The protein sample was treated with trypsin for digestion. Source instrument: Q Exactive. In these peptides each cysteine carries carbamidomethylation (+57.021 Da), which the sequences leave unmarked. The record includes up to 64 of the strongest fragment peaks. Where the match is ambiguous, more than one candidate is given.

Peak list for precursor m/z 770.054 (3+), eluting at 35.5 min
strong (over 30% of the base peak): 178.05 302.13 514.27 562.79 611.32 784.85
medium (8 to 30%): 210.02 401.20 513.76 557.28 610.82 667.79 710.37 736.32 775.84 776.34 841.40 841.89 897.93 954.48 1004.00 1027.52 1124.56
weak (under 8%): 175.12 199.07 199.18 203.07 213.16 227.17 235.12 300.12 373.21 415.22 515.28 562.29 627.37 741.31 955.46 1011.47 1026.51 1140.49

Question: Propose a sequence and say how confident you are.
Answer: SDVVLLLPHGHEGQGPDHTSGR (secure, 99%)

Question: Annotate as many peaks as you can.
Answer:
784.85	y15++
302.13	b3
954.48	y18++
557.28	y5
841.40	y16++
736.32	y14++
776.34	y15-NH3++
897.93	y17++
401.20	b4
775.84	y15-H2O++
1004.00	y19++
667.79	y13++
627.37	b6
1011.47	y10
203.07	b2
199.18	int. LL-CO
227.17	int. LL
1140.49	y11
175.12	y1
373.21	a4
213.16	int. VL
235.12	int. PH

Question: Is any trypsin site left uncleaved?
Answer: Zero missed sites.

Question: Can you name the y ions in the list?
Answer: y1, y5, y10, y11, y13, y14, y15, y16, y17, y18 and y19.

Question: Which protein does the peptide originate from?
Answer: Alpha-ketoglutarate decarboxylase (kgd, A0A9R0P5B5), residues 1015 to 1036.